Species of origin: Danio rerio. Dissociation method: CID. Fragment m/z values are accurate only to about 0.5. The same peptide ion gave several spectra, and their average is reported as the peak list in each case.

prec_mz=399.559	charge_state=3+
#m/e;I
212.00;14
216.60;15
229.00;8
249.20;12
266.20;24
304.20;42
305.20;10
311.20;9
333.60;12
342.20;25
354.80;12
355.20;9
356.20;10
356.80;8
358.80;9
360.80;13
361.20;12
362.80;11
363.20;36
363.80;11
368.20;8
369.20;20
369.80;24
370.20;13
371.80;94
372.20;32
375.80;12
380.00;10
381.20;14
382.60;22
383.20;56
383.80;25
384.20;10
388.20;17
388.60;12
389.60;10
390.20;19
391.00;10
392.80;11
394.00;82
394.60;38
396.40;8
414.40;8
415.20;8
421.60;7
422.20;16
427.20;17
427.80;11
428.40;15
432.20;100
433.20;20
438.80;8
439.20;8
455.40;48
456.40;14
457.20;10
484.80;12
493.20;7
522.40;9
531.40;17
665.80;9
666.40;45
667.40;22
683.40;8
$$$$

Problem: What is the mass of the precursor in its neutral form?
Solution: A neutral mass of 1195.655 Da follows from (m/z − 1.00728) × 3.

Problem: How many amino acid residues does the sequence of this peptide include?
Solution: It contains 10 residues.

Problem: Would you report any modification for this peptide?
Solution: Nope.

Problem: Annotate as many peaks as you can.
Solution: y2 = 304.20, b3 = 342.20, y6++ = 371.80, b7++ = 383.20, y3 = 432.20, y3 M+1 = 433.20, b4 = 455.40, b4 M+1 = 456.40, y8++ = 484.80, y4 = 531.40, b6 = 666.40, b6 M+1 = 667.40

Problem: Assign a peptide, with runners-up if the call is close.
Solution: IDIIPNVQER
Confidence in the match: 0.99

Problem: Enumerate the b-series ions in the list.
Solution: b3, b4, b6 and b7.